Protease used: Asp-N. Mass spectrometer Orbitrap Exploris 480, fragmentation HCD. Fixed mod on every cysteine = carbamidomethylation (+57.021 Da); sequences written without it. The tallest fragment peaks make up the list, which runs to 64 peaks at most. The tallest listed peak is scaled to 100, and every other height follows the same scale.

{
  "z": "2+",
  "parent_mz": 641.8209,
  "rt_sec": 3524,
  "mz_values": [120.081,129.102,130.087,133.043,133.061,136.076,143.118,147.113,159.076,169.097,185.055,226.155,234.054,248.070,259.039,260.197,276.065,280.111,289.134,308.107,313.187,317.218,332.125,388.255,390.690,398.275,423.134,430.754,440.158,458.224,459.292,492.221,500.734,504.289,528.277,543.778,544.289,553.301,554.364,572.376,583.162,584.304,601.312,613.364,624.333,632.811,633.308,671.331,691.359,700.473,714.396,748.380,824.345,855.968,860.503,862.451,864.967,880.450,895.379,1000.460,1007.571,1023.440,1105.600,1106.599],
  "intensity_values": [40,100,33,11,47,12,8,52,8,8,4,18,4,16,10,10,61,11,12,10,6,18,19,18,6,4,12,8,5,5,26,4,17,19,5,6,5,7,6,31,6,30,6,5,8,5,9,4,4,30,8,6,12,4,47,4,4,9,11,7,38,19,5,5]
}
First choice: DCFCKIAAGIK
Confidence in the match: confident, 99%
Other possibilities: n/a
Mods: only the fixed ones
Chemical formula: C55H91N15O16S2
Precursor mass error: +4.9 ppm
Share of listed intensity explained: 71%
Peptide ends: one end was not made by the enzyme
Residues the ladder does not order: none
Labelled peaks: {"120.081": "Imm-F", "129.102": "y1-H2O", "130.087": "y1-NH3", "133.043": "Imm-C(cam)", "147.113": "y1", "248.070": "a2", "260.197": "y2", "276.065": "b2", "280.111": "CF-CO internal", "289.134": "CK internal", "308.107": "CF internal", "313.187": "IAAG internal", "317.218": "y3", "388.255": "y4", "423.134": "b3", "430.754": "y8(2+)", "459.292": "y5", "504.289": "y9(2+)", "572.376": "y6", "583.162": "b4", "584.304": "y10(2+)", "632.811": "p-H2O(2+)", "633.308": "p-NH3(2+)", "700.473": "y7", "824.345": "b6", "860.503": "y8", "895.379": "b7", "1007.571": "y9", "1023.440": "b9"}